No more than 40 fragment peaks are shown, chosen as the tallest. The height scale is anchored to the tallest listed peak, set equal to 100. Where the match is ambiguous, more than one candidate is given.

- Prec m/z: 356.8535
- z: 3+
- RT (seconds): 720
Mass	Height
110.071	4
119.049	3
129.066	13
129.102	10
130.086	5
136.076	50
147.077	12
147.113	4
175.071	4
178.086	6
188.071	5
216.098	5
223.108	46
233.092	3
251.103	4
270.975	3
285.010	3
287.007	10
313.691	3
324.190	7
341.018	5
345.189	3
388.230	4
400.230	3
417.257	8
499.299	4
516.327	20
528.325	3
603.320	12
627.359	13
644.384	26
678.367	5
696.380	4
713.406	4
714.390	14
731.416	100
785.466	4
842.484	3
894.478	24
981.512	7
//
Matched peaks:
731.416 y6+
136.076 Imm-Y
223.108 internal-SY-CO
644.384 y5+
894.478 y7+
516.327 y4+
714.390 y6-NH3+
627.359 y5-NH3+
147.077 a2+
129.102 y1-H2O+
417.257 y3+
981.512 y8+
130.086 y1-NH3+
216.098 internal-SQ
713.406 y6-H2O+
175.071 b2+
251.103 internal-SY
499.299 y4-NH3+
147.113 y1+
400.230 y3-NH3+
233.092 internal-SY-H2O
Candidate sequences:
1. SSYSQVRNK, 0.99
Monoisotopic mass: 1067.5360 Da | Error: +2.5 ppm | Matched intensity: 78% | Backbone bonds with an ion: 7 of 8 | Source protein: Proteasome activator complex subunit 4 (PSME4, Q14997) | Order taken from the database: R7-N8

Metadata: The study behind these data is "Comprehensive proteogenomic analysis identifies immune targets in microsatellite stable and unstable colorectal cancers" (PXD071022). Sample from Homo sapiens. Recorded for this sample: material: primary tumor tissue (colon); clinical group: colorectal adenocarcinoma; extract: HLA class I peptides (W6/32 immunoprecipitation). The peptides were measured without protease digestion. The instrument in this experiment was Orbitrap Ascend.